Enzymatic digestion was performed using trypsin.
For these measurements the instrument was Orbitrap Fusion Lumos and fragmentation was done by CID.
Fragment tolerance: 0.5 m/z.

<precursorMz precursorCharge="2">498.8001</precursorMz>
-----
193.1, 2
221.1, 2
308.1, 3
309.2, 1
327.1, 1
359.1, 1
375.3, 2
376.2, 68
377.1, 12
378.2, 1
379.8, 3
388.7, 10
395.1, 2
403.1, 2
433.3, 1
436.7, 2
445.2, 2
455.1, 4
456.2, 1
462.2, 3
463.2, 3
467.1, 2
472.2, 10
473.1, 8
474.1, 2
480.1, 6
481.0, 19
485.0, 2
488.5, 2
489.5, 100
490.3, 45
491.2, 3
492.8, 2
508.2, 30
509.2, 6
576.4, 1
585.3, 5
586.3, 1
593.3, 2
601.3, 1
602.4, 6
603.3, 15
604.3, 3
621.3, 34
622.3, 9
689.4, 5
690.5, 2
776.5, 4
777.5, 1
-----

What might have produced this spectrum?
GYSSLLK(+229.16) (0.98)

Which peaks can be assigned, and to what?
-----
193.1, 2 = a2
221.1, 2 = n/a
308.1, 3 = b3
309.2, 1 = n/a
327.1, 1 = n/a
359.1, 1 = n/a
375.3, 2 = n/a
376.2, 68 = y1
377.1, 12 = n/a
378.2, 1 = n/a
379.8, 3 = n/a
388.7, 10 = y5(2+)
395.1, 2 = b4
403.1, 2 = n/a
433.3, 1 = n/a
436.7, 2 = n/a
445.2, 2 = n/a
455.1, 4 = n/a
456.2, 1 = n/a
462.2, 3 = n/a
463.2, 3 = n/a
467.1, 2 = n/a
472.2, 10 = y2-17
473.1, 8 = n/a
474.1, 2 = n/a
480.1, 6 = a5
481.0, 19 = n/a
485.0, 2 = n/a
488.5, 2 = n/a
489.5, 100 = n/a
490.3, 45 = n/a
491.2, 3 = n/a
492.8, 2 = n/a
508.2, 30 = b5
509.2, 6 = b5 iso1
576.4, 1 = n/a
585.3, 5 = n/a
586.3, 1 = n/a
593.3, 2 = n/a
601.3, 1 = n/a
602.4, 6 = y3
603.3, 15 = b6-18
604.3, 3 = n/a
621.3, 34 = b6
622.3, 9 = b6 iso1
689.4, 5 = y4
690.5, 2 = y4 iso1
776.5, 4 = y5
777.5, 1 = y5 iso1
-----

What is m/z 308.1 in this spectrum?
m/z: 308.1 | Ion: b3 | Description: the first 3 residues (GYS), charge 1+

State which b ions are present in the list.
b3, b4, b5 and b6.

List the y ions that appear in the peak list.
y1, y3, y4 and y5.